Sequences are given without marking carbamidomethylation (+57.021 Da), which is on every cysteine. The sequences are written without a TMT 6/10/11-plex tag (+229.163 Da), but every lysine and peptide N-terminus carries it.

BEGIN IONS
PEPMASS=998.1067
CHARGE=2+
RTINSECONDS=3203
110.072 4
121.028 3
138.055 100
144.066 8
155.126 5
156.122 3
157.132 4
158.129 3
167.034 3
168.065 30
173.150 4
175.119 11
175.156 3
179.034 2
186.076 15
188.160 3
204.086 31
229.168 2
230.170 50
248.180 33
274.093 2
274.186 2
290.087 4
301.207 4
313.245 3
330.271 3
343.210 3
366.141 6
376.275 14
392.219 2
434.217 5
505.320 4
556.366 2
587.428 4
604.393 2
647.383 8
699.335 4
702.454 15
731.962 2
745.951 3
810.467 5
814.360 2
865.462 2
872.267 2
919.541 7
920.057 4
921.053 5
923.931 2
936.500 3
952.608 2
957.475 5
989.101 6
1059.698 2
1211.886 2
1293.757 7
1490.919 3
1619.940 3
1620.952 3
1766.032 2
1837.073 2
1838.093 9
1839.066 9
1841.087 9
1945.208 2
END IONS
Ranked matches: {"KDKATCVEK": "very strong, 99%"}
Modifications: only the fixed ones
Elemental formula: C76[13C]16H159N17[15N]4O24S
Theoretical neutral mass: 1994.2006 Da
Cleavages seen: 7 of 8
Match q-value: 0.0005
Protein: Serotransferrin (TF, Q29443)
Position in protein: 617-625
Species: Bos taurus
Annotated peaks: 230.170: whole tag, 376.275: y1, 505.320: y2, 587.428: b1, 604.393: y3, 647.383: y7(2+), 702.454: b2, 745.951: b7(2+), 810.467: b8(2+), 865.462: y5, 936.500: y6, 989.101: precursor-H2O(2+), 1293.757: y7, 1619.940: b8, 1620.952: b8+i

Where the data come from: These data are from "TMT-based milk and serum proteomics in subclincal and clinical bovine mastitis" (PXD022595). Taxonomy: Bos taurus. Naturally occurring bovine mastitis was studied by quantifying milk and serum proteome changes in healthy cows, cows with subclinical mastitis and cows with clinical mastitis. Samples from individual cows were TMT sixplex labelled together with a pooled internal standard and analysed by shotgun LC-MS/MS; these runs are the serum sets. BCA protein assay; 35 µg protein reduced (DTT), alkylated (IAA), acetone-precipitated, trypsin-digested; TMT sixplex labelling with pooled internal standard; DDA LC-MS/MS on Q Exactive. Sample conditions: material: serum. Peptides were generated by digestion with trypsin. Data were collected on Q Exactive.